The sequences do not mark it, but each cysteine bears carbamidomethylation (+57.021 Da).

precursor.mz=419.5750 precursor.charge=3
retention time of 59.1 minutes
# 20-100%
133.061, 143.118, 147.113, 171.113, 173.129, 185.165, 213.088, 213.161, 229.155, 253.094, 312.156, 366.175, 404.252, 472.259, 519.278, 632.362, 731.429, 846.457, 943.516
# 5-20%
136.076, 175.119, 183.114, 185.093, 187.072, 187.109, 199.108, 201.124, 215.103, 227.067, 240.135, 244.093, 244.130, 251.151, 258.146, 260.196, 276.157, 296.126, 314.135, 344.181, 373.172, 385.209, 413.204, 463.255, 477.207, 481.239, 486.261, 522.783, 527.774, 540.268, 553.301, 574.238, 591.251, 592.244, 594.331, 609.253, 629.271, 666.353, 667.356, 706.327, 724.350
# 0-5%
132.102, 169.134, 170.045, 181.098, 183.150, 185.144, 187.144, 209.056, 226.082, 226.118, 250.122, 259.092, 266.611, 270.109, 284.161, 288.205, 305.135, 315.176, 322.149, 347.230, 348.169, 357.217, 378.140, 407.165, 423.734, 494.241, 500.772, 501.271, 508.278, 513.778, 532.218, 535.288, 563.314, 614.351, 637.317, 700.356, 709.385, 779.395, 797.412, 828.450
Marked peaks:
y1: 147.113
y2: 276.157
y3: 404.252
y4: 519.278
y5: 632.362
y6: 731.429
y7: 846.457
y7²⁺: 423.734
y8: 943.516
y8²⁺: 472.259
y8³⁺: 315.176
y9²⁺: 522.783
b2: 213.161
y2-H2O: 258.146
y4-H2O: 501.271
y5-H2O: 614.351
y6-H2O²⁺: 357.217
y7-H2O: 828.450
y8-H2O²⁺: 463.255
y9-H2O²⁺: 513.778
y10-H2O²⁺: 563.314
b5-H2O: 508.278
a2: 185.165
TP-CO internal: 171.113
VT-CO internal: 173.129
TP-H2O internal: 181.098
VT-H2O internal: 183.114
PD-CO internal: 185.093
DV-CO internal: 187.109
TP internal: 199.108
VT internal: 201.124
PD internal: 213.088
DV internal: 215.103
DK internal: 244.130
TPD-H2O internal: 296.126
PDV internal: 312.156
TPD internal: 314.135
DKE internal: 373.172
VTPD internal: 413.204
PDVLD internal: 540.268
Peptide: LVTPDVLDKEK
Confidence in the match: 0.99
Modified residues: none; Molecular formula: C56H97N13O19; Monoisotopic mass: 1255.7024 Da; Precursor mass error: +0.6 ppm; Bond coverage: 9 of 10; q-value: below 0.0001; Protein match: Zinc-containing alcohol dehydrogenase (732960, Q1HPY0); Position in protein: 217-227; Residues whose order the peaks leave open: L1-V2

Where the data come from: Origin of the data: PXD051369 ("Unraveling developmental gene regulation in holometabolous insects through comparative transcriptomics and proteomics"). The sample material stems from Bombyx mori. The digestion used trypsin. Fragmentation: HCD; instrument: Orbitrap Exploris 480.